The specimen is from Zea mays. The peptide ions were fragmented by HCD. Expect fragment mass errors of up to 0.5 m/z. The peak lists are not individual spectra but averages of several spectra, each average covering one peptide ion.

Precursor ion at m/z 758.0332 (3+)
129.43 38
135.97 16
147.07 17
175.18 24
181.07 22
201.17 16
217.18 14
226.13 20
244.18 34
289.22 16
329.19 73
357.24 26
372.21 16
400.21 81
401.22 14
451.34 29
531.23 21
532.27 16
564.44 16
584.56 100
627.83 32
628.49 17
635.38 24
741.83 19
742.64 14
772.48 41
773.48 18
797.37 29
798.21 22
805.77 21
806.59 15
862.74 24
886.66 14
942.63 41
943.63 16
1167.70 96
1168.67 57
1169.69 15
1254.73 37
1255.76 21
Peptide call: EC(+57.02)GAMLQDLSPQGLHAIFER
How sure: firm, 99%
Also possible: none close
Calculated mass: 2271.0776 Da
Matched intensity: 68%
Bond coverage: 9 of 19
Order taken from the database: E1-M5, L6-L9, P11-Q12, G13-L14, F18-E19
Labelled peaks:
129.43 38 ?
135.97 16 ?
147.07 17 ?
175.18 24 y1
181.07 22 ?
201.17 16 ?
217.18 14 ?
226.13 20 y3++
244.18 34 ?
289.22 16 ?
329.19 73 b3-H2O
357.24 26 ?
372.21 16 ?
400.21 81 b4-H2O
401.22 14 b4-H2O M+1
451.34 29 y3
531.23 21 b5-H2O
532.27 16 ?
564.44 16 y4
584.56 100 y10++
627.83 32 y11++
628.49 17 ?
635.38 24 y5
741.83 19 y13++ or b14-H2O++
742.64 14 ?
772.48 41 y6
773.48 18 y6 M+1
797.37 29 ?
798.21 22 ?
805.77 21 ?
806.59 15 ?
862.74 24 y15++
886.66 14 ?
942.63 41 y8
943.63 16 y8 M+1
1167.70 96 y10
1168.67 57 y10 M+1
1169.69 15 ?
1254.73 37 y11
1255.76 21 y11 M+1